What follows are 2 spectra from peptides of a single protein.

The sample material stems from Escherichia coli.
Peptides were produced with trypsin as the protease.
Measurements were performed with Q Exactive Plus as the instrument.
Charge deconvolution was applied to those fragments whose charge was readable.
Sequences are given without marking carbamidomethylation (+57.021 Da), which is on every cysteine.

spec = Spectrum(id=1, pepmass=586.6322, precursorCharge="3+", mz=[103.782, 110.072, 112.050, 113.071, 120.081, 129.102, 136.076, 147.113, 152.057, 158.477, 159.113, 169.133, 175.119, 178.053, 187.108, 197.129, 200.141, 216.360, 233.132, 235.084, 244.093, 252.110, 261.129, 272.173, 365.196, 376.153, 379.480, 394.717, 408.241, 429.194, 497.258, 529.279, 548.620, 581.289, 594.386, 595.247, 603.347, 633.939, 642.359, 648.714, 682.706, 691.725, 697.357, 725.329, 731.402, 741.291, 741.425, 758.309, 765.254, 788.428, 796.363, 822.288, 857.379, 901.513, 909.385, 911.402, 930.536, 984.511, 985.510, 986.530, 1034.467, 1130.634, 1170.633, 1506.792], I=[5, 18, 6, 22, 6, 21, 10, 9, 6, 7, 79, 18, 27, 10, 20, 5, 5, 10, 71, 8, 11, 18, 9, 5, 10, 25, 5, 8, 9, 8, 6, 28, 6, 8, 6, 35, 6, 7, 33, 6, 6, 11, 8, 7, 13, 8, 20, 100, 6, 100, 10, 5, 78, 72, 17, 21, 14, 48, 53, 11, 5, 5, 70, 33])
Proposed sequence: NHLDDYVIGQEQAKK, 99%
Identified fragments:
| m/z | ion |
|---|---|
| 788.428 | y7 |
| 758.309 | b6 |
| 857.379 | b7 |
| 901.513 | y8 |
| 595.247 | b5 |
| 1506.792 | y13 |
| 129.102 | y1-H2O |
| 252.110 | b2 |
| 110.072 | imm H |
| 731.402 | y6 |
| 136.076 | imm Y |
| 365.196 | b3 |
| 147.113 | y1 |
| 741.291 | b6-NH3 |
| 235.084 | b2-NH3 |
| 697.357 | y12++ |
| 429.194 | b7++ |
| 394.717 | y7++ |
| 603.347 | y5 |
| 548.620 | y14+++ |
| 200.141 | AK internal |

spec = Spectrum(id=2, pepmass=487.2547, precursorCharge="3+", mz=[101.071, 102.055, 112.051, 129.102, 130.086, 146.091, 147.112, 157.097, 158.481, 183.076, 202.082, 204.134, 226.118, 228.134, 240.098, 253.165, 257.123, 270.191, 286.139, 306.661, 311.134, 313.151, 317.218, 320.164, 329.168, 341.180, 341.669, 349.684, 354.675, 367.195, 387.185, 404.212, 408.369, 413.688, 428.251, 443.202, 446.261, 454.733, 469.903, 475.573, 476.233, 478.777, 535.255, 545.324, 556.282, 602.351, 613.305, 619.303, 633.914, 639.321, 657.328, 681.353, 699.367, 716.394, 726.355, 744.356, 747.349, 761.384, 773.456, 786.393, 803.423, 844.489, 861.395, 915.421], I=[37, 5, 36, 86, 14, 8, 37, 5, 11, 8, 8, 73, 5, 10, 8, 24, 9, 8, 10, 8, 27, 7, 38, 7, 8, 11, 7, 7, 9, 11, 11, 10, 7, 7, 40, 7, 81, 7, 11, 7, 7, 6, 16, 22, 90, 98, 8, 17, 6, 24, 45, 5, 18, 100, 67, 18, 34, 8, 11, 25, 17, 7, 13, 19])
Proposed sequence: LRNGDTSNGVELGK, 99%
Identified fragments:
| m/z | ion |
|---|---|
| 716.394 | y7 |
| 602.351 | y6 |
| 556.282 | b5 |
| 129.102 | y1-H2O |
| 446.261 | y4 |
| 204.134 | y2 |
| 726.355 | b7-H2O |
| 657.328 | b6 |
| 428.251 | y4-H2O |
| 317.218 | y3 |
| 147.112 | y1 |
| 786.393 | y8-NH3 |
| 253.165 | b2-NH3 |
| 639.321 | b6-H2O |
| 545.324 | y5 |
| 915.421 | b9 |
| 744.356 | b7 |
| 699.367 | y7-NH3 |
| 803.423 | y8 |
| 130.086 | y1-NH3 |
| 286.139 | GVE internal |
| 270.191 | b2 |
| 202.082 | SN internal |
| 329.168 | b6++ |
| 320.164 | b6-H2O++ |
| 102.055 | imm E |
| 157.097 | GV internal |

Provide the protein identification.
ATP-dependent Clp protease ATP-binding subunit ClpX (clpX, P0A6H3).

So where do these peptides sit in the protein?
NHLDDYVIGQEQAKK (72-86), LRNGDTSNGVELGK (99-112).

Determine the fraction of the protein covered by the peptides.
Sequence coverage: 29/424 residues, 7%.